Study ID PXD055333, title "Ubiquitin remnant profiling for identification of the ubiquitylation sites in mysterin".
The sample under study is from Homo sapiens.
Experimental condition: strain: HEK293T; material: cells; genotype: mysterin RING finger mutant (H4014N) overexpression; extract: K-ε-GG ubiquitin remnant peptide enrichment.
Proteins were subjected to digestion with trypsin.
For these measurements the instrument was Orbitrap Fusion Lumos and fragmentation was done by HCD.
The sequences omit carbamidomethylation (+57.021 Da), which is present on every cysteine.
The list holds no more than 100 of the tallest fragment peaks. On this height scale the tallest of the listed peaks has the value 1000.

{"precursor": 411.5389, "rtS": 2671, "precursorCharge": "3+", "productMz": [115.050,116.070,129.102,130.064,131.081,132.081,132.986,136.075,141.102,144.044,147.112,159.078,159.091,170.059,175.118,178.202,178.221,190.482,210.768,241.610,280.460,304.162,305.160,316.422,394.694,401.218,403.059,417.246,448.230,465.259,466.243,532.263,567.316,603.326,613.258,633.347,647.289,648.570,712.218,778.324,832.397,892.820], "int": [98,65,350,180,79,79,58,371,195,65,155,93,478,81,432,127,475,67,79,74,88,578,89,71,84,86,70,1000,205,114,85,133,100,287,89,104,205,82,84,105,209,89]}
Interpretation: TGK[GG]DNWLER (99%)
Precursor error: +0.3 ppm | Matched intensity: 44% | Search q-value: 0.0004 | Protein match: Serine/threonine-protein kinase SMG1 (SMG1, Q96Q15) | Protein's organism: Homo sapiens | Neutral mass: 1231.595 Da | Residues the ladder does not order: T1-G2, D4-N5
Labelled peaks: a(2) (131.081); b(2) (159.078); imm W (159.091); y(1) (175.118); y(2) (304.162); b(3) (401.218); y(3) (417.246); y(4) (603.326); b(5)-NH3 (613.258); y(6) (832.397)